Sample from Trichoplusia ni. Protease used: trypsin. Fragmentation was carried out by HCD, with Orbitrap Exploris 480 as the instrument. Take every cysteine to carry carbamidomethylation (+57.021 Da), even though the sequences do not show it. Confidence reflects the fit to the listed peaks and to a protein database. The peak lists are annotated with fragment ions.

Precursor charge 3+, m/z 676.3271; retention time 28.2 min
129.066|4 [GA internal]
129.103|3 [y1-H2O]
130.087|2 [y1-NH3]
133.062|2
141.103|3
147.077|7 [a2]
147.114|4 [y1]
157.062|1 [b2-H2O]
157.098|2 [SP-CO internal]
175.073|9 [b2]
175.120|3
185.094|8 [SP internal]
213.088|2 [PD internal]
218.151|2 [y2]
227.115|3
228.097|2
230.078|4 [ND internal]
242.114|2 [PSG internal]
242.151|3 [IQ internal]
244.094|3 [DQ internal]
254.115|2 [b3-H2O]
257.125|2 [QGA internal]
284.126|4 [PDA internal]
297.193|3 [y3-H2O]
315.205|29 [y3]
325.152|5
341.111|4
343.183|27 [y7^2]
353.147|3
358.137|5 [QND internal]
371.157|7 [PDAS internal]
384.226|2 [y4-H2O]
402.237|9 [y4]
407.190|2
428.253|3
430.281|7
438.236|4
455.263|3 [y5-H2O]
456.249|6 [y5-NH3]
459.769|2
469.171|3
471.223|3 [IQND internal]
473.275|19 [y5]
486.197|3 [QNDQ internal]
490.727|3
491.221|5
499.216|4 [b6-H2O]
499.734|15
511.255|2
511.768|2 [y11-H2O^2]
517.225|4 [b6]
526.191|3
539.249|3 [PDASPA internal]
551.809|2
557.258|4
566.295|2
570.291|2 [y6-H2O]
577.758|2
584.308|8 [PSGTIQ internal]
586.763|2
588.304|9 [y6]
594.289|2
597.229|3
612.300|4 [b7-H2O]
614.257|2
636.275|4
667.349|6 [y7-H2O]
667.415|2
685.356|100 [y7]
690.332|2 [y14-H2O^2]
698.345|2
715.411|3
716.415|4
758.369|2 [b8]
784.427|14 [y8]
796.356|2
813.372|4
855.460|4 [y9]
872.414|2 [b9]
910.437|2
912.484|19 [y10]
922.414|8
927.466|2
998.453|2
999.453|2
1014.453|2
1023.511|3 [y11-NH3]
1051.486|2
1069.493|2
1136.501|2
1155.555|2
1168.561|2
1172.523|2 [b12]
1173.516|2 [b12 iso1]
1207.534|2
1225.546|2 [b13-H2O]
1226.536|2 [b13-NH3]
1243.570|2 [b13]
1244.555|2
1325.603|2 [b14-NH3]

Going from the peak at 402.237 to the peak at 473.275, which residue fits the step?
Here the gap is 71.038, a match for alanine (A) with its residue mass of 71.037.

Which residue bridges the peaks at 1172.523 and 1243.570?
Gap 71.047: alanine (A), residue mass 71.037.

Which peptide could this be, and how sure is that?
SSPSGTIQNDQGAVPDASPAK
Assignment confidence: 99%

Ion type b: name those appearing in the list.
b2, b6, b8, b9, b12 and b13.

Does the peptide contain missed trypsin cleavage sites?
Missed sites: 0.

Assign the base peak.
The ion y7 gives the peak at m/z 685.356; it corresponds to the last 7 residues (PDASPAK), charge 1+.

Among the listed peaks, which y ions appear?
y1, y2, y3, y4, y5, y6, y7, y8, y9 and y10.